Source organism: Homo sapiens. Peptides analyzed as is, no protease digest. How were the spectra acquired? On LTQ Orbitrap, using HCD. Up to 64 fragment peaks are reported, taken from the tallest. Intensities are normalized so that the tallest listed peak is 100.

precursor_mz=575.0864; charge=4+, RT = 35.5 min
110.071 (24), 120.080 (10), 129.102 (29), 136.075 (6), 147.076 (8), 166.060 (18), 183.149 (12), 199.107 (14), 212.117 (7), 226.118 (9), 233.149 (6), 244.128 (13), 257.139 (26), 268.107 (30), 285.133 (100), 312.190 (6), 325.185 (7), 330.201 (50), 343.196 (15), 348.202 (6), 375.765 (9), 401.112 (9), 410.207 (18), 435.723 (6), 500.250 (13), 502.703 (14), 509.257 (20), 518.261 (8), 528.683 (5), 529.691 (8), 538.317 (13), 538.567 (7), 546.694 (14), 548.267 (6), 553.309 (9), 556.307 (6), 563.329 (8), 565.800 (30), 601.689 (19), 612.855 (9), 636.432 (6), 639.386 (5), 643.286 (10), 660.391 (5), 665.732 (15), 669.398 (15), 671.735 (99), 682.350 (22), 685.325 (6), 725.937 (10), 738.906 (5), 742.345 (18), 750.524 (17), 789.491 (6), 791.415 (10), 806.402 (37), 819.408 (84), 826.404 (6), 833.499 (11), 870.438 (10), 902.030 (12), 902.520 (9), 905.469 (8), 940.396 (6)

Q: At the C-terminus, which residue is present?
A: Glutamine, written Q.

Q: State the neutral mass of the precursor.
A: Result 2296.316 Da; calc: (m/z − 1.00728) × 4.

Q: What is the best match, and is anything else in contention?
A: FHPLHSKIIIIKKGHAKDSQ - very strong, 99%

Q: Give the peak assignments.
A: imm(H) (110.071) | imm(F) (120.080) | y1 (147.076) | a2 (257.139) | b2 (285.133) | HPL internal (348.202) | y8 2+ (435.723) | y19 4+ (538.317) | y19 4+ iso1 (538.567) | y5 (548.267) | y10 2+ (556.307) | PLHSK internal (563.329) | y16 3+ (601.689) | y11 2+ (612.855) | y17 3+ (639.386) | y12-H2O 2+ (660.391) | y12 2+ (669.398) | y18 3+ (671.735) | y6 (685.325) | y13 2+ (725.937) | y7 (742.345) | y15 2+ (833.499) | y8 (870.438) | y16 2+ (902.030)